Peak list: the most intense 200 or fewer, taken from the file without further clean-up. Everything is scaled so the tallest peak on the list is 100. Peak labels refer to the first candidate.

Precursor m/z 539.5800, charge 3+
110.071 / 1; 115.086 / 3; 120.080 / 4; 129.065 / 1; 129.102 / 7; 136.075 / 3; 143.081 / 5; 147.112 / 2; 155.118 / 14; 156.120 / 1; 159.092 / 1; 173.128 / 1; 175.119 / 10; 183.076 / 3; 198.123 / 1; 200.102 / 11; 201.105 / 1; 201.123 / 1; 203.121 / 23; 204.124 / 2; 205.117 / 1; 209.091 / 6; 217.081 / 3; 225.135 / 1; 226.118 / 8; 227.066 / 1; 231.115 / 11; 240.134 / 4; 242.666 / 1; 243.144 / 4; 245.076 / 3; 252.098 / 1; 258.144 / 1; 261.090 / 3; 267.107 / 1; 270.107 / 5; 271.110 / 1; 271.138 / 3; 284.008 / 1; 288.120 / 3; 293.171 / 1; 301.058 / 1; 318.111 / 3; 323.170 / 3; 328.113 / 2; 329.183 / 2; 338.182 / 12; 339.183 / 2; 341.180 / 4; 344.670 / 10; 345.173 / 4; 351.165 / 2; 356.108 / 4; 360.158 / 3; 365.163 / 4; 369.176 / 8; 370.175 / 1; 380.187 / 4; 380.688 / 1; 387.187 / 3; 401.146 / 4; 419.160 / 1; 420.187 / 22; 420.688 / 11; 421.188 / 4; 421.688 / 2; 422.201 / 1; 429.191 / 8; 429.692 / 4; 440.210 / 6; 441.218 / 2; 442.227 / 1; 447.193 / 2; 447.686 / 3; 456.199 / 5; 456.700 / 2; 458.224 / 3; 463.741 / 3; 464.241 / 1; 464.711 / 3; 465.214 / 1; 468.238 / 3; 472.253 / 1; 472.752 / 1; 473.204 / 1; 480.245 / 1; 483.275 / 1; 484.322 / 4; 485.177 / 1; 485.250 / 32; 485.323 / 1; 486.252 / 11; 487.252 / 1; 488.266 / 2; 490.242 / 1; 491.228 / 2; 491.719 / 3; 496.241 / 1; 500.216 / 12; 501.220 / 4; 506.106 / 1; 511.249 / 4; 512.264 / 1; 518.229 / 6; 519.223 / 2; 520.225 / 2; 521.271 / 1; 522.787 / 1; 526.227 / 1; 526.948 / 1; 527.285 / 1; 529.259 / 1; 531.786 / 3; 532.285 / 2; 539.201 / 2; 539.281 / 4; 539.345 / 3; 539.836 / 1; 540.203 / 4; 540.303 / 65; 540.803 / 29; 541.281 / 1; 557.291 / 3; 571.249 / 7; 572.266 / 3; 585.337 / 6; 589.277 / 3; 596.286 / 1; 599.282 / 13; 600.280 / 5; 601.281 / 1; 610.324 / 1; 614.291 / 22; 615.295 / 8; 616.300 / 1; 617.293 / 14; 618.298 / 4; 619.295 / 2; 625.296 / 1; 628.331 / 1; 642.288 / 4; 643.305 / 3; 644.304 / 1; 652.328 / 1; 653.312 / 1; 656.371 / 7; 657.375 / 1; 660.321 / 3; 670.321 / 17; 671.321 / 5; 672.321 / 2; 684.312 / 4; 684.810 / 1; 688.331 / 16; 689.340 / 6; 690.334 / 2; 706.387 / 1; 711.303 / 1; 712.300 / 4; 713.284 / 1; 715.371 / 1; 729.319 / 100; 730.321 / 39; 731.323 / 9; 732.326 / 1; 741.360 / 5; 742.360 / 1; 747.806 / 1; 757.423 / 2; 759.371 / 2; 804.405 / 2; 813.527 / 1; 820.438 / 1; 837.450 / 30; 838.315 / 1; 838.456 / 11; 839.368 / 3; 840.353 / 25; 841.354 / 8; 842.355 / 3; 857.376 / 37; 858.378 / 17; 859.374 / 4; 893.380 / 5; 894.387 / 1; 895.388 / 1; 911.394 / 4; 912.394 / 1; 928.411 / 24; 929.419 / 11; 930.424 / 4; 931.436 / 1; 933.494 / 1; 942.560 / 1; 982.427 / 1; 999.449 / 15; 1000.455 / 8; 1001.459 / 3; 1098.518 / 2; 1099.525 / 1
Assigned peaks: y1 +R at 175.119, y2 +Y at 338.182, y3 +F at 485.250, y4 +E at 614.291, y5 +D at 729.319, y5(2+) at 365.163, y6 +Q at 857.376, y6(2+) at 429.191, y7 +A at 928.411, y7(2+) at 464.711, y8 +A at 999.449, y9 +V at 1098.518, b2 +VM at 231.115, b3 +E at 360.158, b5 +GT at 518.229, b6 +V at 617.293, b7 +A at 688.331, b8 +A at 759.371, y4-H2O at 596.286, y5-H2O at 711.303, y6-H2O at 839.368, y6-NH3 at 840.353, y6-H2O(2+) at 420.187, y7-NH3 at 911.394, y7-NH3(2+) at 456.199, y8-NH3 at 982.427, y8-H2O(2+) at 491.228, y8-NH3(2+) at 491.719, y12-H2O(2+) at 684.312, b5-H2O at 500.216, b6-H2O at 599.282, b7-H2O at 670.321, b8-H2O at 741.360, a2 at 203.121, AA-CO internal at 115.086, AA internal at 143.081, TV-CO internal at 173.128, AQ internal at 200.102, TV internal at 201.123, DE-CO internal at 217.081, DE-H2O internal at 227.066, GTV-H2O internal at 240.134, DE internal at 245.076, GTV internal at 258.144, ME internal at 261.090, EGT-H2O internal at 270.107, AAQ internal at 271.138, EGT internal at 288.120, MEG internal at 318.111, GTVA internal at 329.183, EGTV internal at 387.187, MEGT internal at 419.160, imm(F) at 120.080, imm(Y) at 136.075, AQ internal+i at 201.105, a2+i at 204.124, EGT-H2O internal+i at 271.110, y2+i at 339.183, y6-H2O(2+)+i at 420.688, y6-H2O(2+)+2i at 421.188, y6-H2O(2+)+3i at 421.688, y6(2+)+i at 429.692, y7-NH3(2+)+i at 456.700, y7(2+)+i at 465.214, y3+i at 486.252, y3+2i at 487.252, b5-H2O+i at 501.220, b6-H2O+i at 600.280, b6-H2O+2i at 601.281, y4+i at 615.295, y4+2i at 616.300, b6+i at 618.298, b7-H2O+i at 671.321, b7-H2O+2i at 672.321, y12-H2O(2+)+i at 684.810, b7+i at 689.340, y5-H2O+i at 712.300, y5+i at 730.321, y5+2i at 731.323, y5+3i at 732.326, b8-H2O+i at 742.360, y6-NH3+i at 841.354, y6-NH3+2i at 842.355, y6+i at 858.378, y7-NH3+i at 912.394, y7+i at 929.419, y7+2i at 930.424, y8+i at 1000.455, y8+2i at 1001.459, y9+i at 1099.525
Proposed sequence: VMEGTVAAQDEFYR isolated at M+1 90%
PTMs: none
Molecular formula: C70H106N18O24S
Matched intensity: 65%
Bond coverage: 11 of 13
Protein's organism: Homo sapiens
Observed mass: 1615.718 Da (M+1 peak)

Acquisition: The sample was prepared from Homo sapiens. Digestion: trypsin. The technique used to fragment the peptides was HCD.